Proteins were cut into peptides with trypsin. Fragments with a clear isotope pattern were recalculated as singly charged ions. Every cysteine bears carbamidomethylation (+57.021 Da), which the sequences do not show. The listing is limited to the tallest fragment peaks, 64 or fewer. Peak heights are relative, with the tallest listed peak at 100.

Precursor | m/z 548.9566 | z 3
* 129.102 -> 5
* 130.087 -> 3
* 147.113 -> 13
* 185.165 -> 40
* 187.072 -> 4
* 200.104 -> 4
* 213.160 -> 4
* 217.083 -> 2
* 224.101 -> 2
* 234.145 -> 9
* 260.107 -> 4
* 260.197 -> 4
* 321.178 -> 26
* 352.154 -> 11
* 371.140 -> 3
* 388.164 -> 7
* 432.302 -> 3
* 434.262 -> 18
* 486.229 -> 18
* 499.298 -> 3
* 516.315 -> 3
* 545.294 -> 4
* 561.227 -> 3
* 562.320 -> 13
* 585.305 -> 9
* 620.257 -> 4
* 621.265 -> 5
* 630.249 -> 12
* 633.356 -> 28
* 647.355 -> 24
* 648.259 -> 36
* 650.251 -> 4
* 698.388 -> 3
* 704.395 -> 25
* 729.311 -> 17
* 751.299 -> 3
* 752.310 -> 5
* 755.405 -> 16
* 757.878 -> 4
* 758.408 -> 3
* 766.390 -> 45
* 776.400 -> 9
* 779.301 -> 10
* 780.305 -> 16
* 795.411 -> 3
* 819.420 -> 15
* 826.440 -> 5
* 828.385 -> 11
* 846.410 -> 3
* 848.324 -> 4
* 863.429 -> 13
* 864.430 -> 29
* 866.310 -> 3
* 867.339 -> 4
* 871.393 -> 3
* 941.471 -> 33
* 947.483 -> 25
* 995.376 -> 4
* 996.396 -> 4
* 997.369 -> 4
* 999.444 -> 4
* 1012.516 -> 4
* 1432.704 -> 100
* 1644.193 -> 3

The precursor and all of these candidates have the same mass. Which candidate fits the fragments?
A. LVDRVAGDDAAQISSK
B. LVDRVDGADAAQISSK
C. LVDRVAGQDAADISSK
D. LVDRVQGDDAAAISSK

Candidate B: LVDRVDGADAAQISSK. The counts of b and y ions that match are 14 for A, 17 for B, 7 for C and 7 for D.

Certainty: 99%
Annotation: 129.10: y1-H2O; 130.09: y1-NH3; 147.11: y1; 185.17: a2; 187.07: internal AD; 200.10: internal AQ; 213.16: b2; 234.15: y2; 321.18: y3; 434.26: y4; 486.23: internal DRVD; 545.29: y5-NH3; 562.32: y5; 633.36: y6; 698.39: b6; 704.40: y7; 755.41: b7; 757.88: y15-NH3²⁺; 766.39: y15²⁺; 819.42: y8; 826.44: b8; 941.47: b9; 947.48: y10; 1012.52: b10; 1432.70: y14